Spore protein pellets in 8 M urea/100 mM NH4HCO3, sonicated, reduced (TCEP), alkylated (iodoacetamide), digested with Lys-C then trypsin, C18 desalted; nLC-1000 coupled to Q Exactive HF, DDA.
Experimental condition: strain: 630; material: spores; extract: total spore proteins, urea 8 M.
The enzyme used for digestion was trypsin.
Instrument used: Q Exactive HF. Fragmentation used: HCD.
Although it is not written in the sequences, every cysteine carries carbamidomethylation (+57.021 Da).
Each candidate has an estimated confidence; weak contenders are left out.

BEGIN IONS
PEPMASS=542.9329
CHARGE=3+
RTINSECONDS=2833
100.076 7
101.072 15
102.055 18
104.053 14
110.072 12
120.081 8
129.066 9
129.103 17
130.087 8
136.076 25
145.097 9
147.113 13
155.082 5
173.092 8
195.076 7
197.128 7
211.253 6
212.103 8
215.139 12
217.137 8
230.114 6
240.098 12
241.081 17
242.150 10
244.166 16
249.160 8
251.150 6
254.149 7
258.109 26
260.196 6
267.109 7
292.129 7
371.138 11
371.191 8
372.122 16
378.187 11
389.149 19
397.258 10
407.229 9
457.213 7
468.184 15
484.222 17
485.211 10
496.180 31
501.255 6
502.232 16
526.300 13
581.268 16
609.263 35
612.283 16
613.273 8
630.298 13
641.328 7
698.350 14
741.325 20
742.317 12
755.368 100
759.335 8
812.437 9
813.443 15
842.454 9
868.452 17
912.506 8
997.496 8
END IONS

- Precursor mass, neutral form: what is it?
  1625.777 Da, found by subtracting 1.00728 from the m/z and multiplying the difference by 3.

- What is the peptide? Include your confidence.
  QEMLQEIGGDEHIK
ID confidence: 99%

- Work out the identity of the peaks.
  * 101.072 = a1
* 102.055 = immonium E
* 104.053 = immonium M
* 110.072 = immonium H
* 129.103 = y1-H2O
* 130.087 = y1-NH3
* 147.113 = y1
* 230.114 = a2
* 240.098 = b2-H2O
* 241.081 = b2-NH3
* 242.150 = int(LQ)
* 251.150 = int(HI)
* 258.109 = b2
* 260.196 = y2
* 267.109 = int(EH)
* 371.138 = b3-H2O
* 371.191 = int(LQE)
* 372.122 = b3-NH3
* 378.187 = y7^2+
* 389.149 = b3
* 397.258 = y3
* 484.222 = b4-H2O
* 485.211 = b4-NH3
* 502.232 = b4
* 526.300 = y4
* 612.283 = b5-H2O
* 613.273 = b5-NH3
* 630.298 = b5
* 641.328 = y5
* 698.350 = y6
* 741.325 = b6-H2O
* 742.317 = b6-NH3
* 755.368 = y7
* 759.335 = b6
* 868.452 = y8
* 997.496 = y9

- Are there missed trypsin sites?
  The peptide contains none.

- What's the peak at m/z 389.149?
  At m/z 389.149 the ion is b3, which denotes the first 3 residues (QEM), charge 1+.